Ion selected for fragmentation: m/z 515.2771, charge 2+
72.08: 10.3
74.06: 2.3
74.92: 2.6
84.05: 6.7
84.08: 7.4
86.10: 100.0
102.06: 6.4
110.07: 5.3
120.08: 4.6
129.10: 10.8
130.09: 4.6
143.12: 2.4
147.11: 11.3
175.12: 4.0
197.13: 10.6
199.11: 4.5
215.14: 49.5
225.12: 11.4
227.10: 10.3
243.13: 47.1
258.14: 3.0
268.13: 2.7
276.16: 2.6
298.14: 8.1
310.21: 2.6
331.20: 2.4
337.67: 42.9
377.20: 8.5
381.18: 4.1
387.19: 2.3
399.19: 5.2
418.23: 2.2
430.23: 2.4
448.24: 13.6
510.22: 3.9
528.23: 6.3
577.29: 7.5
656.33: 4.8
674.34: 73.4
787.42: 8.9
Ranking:
* ELIPEATEK: near certain
PTMs: none
Chemical formula: C45H76N10O17
Calculated mass: 1028.5390 Da
Bonds covered: 7 of 8
Protein: Liver carboxylesterase 1 (CES1, P23141)
Location: 394-402
Taxon: Homo sapiens
Precursor neutral mass: 1028.540 Da
Residues whose order the peaks leave open: E1-L2
Identified fragments:
* 86.10 = imm L/I
* 674.34 = y(6)
* 215.14 = a(2)
* 243.13 = b(2)
* 337.67 = y(6)^2+
* 448.24 = y(4)
* 225.12 = b(2)-H2O
* 147.11 = y(1)
* 129.10 = y(1)-H2O
* 227.10 = int(PE)
* 787.42 = y(7)
* 377.20 = y(3)
* 298.14 = int(PEA)
* 577.29 = y(5)
* 84.08 = imm K-NH3
* 84.05 = imm E-H2O
* 102.06 = a(1)
* 528.23 = int(PEATE)
* 399.19 = int(PEAT)
* 656.33 = y(6)-H2O
* 130.09 = y(1)-NH3
* 199.11 = int(PE-CO)
* 258.14 = y(2)-H2O
* 276.16 = y(2)
* 430.23 = y(4)-H2O
* 74.06 = imm T

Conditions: The sample was obtained from Homo sapiens. Sample conditions: time: 1 h; method: label-free. Digest: trypsin. Fragmentation mode: HCD.